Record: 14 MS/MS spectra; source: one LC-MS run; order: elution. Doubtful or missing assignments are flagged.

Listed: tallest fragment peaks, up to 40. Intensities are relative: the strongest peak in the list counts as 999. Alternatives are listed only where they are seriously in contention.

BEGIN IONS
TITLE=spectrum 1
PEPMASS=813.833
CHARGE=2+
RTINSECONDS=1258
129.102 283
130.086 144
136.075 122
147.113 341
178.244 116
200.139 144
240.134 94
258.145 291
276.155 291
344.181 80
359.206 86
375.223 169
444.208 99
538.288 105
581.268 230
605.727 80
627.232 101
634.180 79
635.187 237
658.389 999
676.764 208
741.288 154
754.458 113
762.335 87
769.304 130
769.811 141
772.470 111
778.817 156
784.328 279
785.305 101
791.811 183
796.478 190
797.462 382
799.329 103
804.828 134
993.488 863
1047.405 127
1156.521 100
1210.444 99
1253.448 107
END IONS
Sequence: AKEDHPEASAYVEK, carrying an iron(III) ion in place of three protons (+52.911 Da) at an undetermined site, highly likely, 90%
Annotation: 147.11 y_1; 276.16 y_2; 375.22 y_3; 538.29 y_4; 200.14 b_2; 444.21 b_4; 581.27 b_5; 129.10 y_1-H2O; 130.09 y_1-NH3; 258.15 y_2-H2O; 769.30 y_13-H2O(2+); 804.83 p-H2O(2+); 136.08 Imm-Y; 769.81 y_13-H2O(2+) iso1

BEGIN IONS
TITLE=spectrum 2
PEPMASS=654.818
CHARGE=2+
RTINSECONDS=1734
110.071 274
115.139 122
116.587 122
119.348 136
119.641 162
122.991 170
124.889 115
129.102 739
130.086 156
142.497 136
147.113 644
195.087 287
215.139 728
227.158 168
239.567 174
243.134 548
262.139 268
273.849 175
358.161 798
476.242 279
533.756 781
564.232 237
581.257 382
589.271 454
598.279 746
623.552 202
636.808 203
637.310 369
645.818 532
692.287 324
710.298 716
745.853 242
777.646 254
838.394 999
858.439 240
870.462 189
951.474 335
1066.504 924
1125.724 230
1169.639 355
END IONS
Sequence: LEDLKEW[Dioxidation]TDK, highly likely, 90%
Annotation: 147.11 y_1; 262.14 y_2; 581.26 y_4; 710.30 y_5; 838.39 y_6; 951.47 y_7; 476.24 y_7(2+); 1066.50 y_8; 533.76 y_8(2+); 598.28 y_9(2+); 243.13 b_2; 358.16 b_3; 129.10 y_1-H2O; 130.09 y_1-NH3; 564.23 y_4-NH3; 692.29 y_5-H2O; 589.27 y_9-H2O(2+); 215.14 a_2; 645.82 p-H2O(2+)

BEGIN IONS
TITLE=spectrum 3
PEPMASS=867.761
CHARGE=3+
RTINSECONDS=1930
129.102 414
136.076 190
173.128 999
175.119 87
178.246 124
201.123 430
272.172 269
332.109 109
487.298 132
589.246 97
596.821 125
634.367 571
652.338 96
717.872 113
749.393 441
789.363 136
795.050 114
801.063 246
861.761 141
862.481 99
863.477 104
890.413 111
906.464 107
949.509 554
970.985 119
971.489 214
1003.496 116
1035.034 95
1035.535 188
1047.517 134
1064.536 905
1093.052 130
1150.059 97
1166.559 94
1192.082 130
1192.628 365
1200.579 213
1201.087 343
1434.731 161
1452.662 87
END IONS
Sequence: SLTDDKETLYNQKDSIDFSKPR picked at isotope +1, highly likely, 85%; alternatively something else, less likely, 15%
Annotation: 175.12 y_1; 272.17 y_2; 487.30 y_4; 634.37 y_5; 749.39 y_6; 862.48 y_7; 949.51 y_8; 1064.54 y_9; 1192.63 y_10; 596.82 y_10(2+); 1434.73 y_12; 717.87 y_12(2+); 906.46 y_15(2+); 970.99 y_16(2+); 1035.03 y_17(2+); 1150.06 y_19(2+); 1200.58 y_20(2+); 201.12 b_2; 789.36 b_7; 890.41 b_8; 1003.50 b_9; 1166.56 b_10; 1047.52 y_9-NH3; 652.34 y_11-NH3(2+); 1192.08 y_20-NH3(2+); 173.13 a_2; 861.76 p-NH3(3+); 332.11 TDD internal; 136.08 Imm-Y; 863.48 y_7 iso1; 971.49 y_16(2+) iso1; 1035.54 y_17(2+) iso1; 1201.09 y_20(2+) iso1

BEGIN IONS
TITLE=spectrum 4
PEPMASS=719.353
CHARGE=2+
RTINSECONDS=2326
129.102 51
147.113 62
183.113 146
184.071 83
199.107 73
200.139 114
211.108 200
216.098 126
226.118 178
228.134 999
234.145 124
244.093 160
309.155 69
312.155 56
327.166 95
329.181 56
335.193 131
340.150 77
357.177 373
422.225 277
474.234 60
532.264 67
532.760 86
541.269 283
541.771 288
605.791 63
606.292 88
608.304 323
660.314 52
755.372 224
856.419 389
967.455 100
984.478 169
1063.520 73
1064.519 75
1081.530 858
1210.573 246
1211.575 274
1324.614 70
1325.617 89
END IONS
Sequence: no peptide assigned

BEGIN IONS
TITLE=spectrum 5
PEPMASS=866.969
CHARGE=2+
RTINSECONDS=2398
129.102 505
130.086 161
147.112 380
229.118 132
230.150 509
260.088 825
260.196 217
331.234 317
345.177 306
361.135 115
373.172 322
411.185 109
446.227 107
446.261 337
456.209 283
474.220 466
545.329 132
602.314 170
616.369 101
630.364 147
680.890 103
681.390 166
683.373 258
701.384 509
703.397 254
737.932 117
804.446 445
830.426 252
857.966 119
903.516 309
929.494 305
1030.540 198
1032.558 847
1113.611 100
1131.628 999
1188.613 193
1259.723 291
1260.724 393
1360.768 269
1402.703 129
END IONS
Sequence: SGDITKVQ[Deamidated]VTSAVDALK, almost certain, 99%
Annotation: 147.11 y_1; 260.20 y_2; 331.23 y_3; 446.26 y_4; 545.33 y_5; 616.37 y_6; 703.40 y_7; 804.45 y_8; 903.52 y_9; 1032.56 y_10; 1131.63 y_11; 1259.72 y_12; 630.36 y_12(2+); 1360.77 y_13; 680.89 y_13(2+); 260.09 b_3; 373.17 b_4; 474.22 b_5; 602.31 b_6; 701.38 b_7; 830.43 b_8; 929.49 b_9; 1030.54 b_10; 1188.61 b_12; 1402.70 b_14; 129.10 y_1-H2O; 130.09 y_1-NH3; 1113.61 y_11-H2O; 456.21 b_5-H2O; 683.37 b_7-H2O; 345.18 a_4; 446.23 a_5; 857.97 p-H2O(2+); 229.12 DI internal; 230.15 TK internal; 681.39 y_13(2+) iso1; 1260.72 y_12 iso1

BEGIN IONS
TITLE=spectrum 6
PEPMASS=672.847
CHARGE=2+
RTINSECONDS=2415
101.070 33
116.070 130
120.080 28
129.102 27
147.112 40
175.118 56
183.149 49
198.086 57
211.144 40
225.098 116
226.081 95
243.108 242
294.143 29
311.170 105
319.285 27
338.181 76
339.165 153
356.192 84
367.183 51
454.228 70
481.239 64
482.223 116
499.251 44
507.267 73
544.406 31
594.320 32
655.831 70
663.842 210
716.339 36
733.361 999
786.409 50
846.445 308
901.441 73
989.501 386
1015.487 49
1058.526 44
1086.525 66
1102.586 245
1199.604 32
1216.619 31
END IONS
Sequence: QNIE[Methyl]LPENAFR, highly likely, 90%
Annotation: 175.12 y_1; 507.27 y_4; 733.36 y_6; 367.18 y_6(2+); 846.45 y_7; 989.50 y_8; 1102.59 y_9; 1216.62 y_10; 243.11 b_2; 356.19 b_3; 499.25 b_4; 716.34 y_6-NH3; 1199.60 y_10-NH3; 225.10 b_2-H2O; 226.08 b_2-NH3; 338.18 b_3-H2O; 339.17 b_3-NH3; 481.24 b_4-H2O; 482.22 b_4-NH3; 594.32 b_5-H2O; 101.07 a_1; 663.84 p-H2O(2+); 183.15 LP-CO internal; 211.14 LP internal; 454.23 LPEN internal; 120.08 Imm-F

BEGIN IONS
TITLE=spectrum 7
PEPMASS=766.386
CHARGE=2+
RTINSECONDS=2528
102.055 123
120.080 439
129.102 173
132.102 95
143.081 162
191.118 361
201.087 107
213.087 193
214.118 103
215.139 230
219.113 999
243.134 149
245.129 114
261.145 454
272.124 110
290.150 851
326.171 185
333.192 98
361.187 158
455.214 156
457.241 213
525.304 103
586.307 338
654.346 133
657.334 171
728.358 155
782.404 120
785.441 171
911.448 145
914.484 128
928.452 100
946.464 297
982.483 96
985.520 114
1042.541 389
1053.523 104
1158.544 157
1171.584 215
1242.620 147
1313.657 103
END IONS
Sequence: not identified

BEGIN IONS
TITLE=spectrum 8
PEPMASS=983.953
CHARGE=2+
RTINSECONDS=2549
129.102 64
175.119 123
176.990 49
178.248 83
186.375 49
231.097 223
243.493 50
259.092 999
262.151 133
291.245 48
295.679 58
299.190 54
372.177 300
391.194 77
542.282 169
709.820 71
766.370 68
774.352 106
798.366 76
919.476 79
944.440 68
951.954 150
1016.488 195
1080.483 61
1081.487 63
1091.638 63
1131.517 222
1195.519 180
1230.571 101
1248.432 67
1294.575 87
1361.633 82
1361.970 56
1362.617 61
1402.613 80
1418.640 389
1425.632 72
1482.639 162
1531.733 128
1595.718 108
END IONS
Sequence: not identified

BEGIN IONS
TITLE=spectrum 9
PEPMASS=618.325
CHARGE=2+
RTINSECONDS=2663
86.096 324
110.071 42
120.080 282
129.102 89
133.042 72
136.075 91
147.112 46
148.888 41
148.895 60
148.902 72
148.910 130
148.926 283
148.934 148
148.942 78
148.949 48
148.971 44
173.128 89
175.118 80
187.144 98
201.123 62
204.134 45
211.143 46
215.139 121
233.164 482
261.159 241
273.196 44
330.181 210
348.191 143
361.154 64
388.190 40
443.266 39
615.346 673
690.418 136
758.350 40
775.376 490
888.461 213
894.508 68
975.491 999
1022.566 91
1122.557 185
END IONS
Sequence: IFSLC[Carbamidomethyl]PSLE[Methyl]R, highly likely, 85%; alternatively something else, less likely, 15%
Annotation: 175.12 y_1; 615.35 y_5; 775.38 y_6; 388.19 y_6(2+); 888.46 y_7; 975.49 y_8; 1122.56 y_9; 261.16 b_2; 348.19 b_3; 758.35 y_6-NH3; 330.18 b_3-H2O; 443.27 b_4-H2O; 233.16 a_2; 173.13 SL-CO internal; 201.12 SL internal; 361.15 SLC[Carbamidomethyl] internal; 86.10 Imm-L/I; 120.08 Imm-F; 133.04 Imm-C(cam)

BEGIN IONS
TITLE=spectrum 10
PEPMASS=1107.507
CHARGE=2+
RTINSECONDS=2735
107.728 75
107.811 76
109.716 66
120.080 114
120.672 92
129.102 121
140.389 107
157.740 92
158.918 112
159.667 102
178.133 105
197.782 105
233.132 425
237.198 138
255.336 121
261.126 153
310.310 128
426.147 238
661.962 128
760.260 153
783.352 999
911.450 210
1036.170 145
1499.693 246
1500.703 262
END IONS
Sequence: M[Oxidation]IGSFYSQEMLKPFIGC[Cysteinyl]K, about even, 40%; alternatively something else, about even, 60%
Annotation: 426.15 y_3; 783.35 y_6; 911.45 y_7; 1499.69 y_12; 261.13 b_2; 129.10 y_1-H2O; 233.13 a_2; 120.08 Imm-F; 1500.70 y_12 iso1

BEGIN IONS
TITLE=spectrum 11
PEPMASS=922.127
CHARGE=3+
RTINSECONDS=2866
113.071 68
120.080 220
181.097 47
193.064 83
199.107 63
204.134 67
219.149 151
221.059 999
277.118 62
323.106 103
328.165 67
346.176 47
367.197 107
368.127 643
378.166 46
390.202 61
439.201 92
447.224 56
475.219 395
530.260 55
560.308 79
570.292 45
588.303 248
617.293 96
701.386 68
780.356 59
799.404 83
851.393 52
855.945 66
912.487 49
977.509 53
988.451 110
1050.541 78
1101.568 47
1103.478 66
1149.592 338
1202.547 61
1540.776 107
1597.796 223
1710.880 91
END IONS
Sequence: GM[Dioxidation]FVPTFEIIGPIKVDHAYSYYGK, highly likely, 90%
Annotation: 204.13 y_2; 367.20 y_3; 530.26 y_4; 617.29 y_5; 780.36 y_6; 851.39 y_7; 988.45 y_8; 1103.48 y_9; 1202.55 y_10; 1540.78 y_13; 1597.80 y_14; 799.40 y_14(2+); 1710.88 y_15; 855.95 y_15(2+); 912.49 y_16(2+); 1050.54 y_18(2+); 1149.59 y_20(2+); 221.06 b_2; 368.13 b_3; 193.06 a_2; 181.10 PT-H2O internal; 199.11 PT internal; 277.12 FE internal; 328.17 PTF-H2O internal; 346.18 PTF internal; 378.17 TFE internal; 390.20 FEI internal; 475.22 PTFE internal; 588.30 PTFEI internal; 701.39 PTFEII internal; 120.08 Imm-F

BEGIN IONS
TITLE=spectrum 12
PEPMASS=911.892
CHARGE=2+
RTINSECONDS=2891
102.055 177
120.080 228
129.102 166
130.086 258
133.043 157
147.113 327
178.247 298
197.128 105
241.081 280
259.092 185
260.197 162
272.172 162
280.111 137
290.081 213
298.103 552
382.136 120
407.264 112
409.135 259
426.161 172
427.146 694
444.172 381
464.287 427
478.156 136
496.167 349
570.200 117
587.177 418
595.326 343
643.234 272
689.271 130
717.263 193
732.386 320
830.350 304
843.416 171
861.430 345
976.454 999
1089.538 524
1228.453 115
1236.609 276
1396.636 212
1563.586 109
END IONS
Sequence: EGE[Dehydrated]EC[Carbamidomethyl]FIDEHMGFIK, less likely, 35%; alternatively E[Dehydrated]GEEC[Carbamidomethyl]FIDEHMGFIK, less likely, 35%; alternatively EGEE[Dehydrated]C[Carbamidomethyl]FIDEHMGFIK, less likely, 20%
The peaks do not settle the modification site.
Annotation under the best match: 147.11 y_1; 260.20 y_2; 407.26 y_3; 464.29 y_4; 595.33 y_5; 732.39 y_6; 861.43 y_7; 976.45 y_8; 1089.54 y_9; 1236.61 y_10; 1396.64 y_11; 298.10 b_3; 427.15 b_4; 587.18 b_5; 1228.45 b_10; 1563.59 b_13; 129.10 y_1-H2O; 130.09 y_1-NH3; 843.42 y_7-H2O; 409.14 b_4-H2O; 102.06 a_1; 241.08 E[Dehydrated]E internal; 290.08 EC[Carbamidomethyl] internal; 382.14 DEH internal; 120.08 Imm-F; 133.04 Imm-C(cam)

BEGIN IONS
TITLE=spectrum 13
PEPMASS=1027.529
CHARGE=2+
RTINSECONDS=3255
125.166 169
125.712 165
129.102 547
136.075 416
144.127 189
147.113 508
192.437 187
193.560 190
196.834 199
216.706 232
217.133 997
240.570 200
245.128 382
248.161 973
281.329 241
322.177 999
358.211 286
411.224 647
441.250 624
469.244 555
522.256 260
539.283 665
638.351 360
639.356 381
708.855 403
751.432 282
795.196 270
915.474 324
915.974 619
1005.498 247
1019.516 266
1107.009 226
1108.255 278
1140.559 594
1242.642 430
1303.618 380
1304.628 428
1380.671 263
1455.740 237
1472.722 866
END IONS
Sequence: [Glu->pyro-Glu]-ELPFLGEDKEYLVQYTK, more likely than not, 75%; alternatively something else, less likely, 25%
Annotation: 147.11 y_1; 248.16 y_2; 411.22 y_3; 539.28 y_4; 638.35 y_5; 751.43 y_6; 1472.72 y_12; 915.47 y_15(2+); 322.18 b_3; 469.24 b_4; 639.36 b_6; 1140.56 b_10; 1303.62 b_11; 708.86 b_12(2+); 129.10 y_1-H2O; 522.26 y_4-NH3; 441.25 a_4; 217.13 PF-CO internal; 245.13 PF internal; 358.21 LPF internal; 136.08 Imm-Y; 915.97 y_15(2+) iso1; 1304.63 b_11 iso1

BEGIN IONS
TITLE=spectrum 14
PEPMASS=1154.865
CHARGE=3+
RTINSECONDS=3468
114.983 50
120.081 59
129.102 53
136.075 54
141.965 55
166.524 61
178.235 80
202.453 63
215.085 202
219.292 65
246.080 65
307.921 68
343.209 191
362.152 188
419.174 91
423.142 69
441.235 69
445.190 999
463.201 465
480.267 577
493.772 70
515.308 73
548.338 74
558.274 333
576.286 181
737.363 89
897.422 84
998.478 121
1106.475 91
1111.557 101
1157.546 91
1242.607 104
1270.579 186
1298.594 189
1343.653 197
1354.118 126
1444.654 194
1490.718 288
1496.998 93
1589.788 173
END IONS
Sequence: [Delta:H(2)C(2)]-MGFTLYQGPEIDDDQHVFTMLNFAADHPAR, about even, 40%; alternatively something else, about even, 60%
Annotation: 343.21 y_3; 480.27 y_4; 737.36 y_7; 998.48 y_9; 1111.56 y_10; 1242.61 y_11; 1343.65 y_12; 1490.72 y_13; 1589.79 y_14; 1298.59 y_23(2+); 215.09 b_2; 362.15 b_3; 463.20 b_4; 576.29 b_5; 1354.12 y_24-NH3(2+); 445.19 b_4-H2O; 558.27 b_5-H2O; 120.08 Imm-F; 136.08 Imm-Y

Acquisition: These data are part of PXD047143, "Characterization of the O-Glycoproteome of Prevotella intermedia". Sampled organism(s): Prevotella intermedia ATCC 25611 = DSM 20706. Conditions of this sample: strain: ATCC 25611. The proteins had been digested by trypsin. Measurements were performed with Orbitrap Fusion Lumos as the instrument.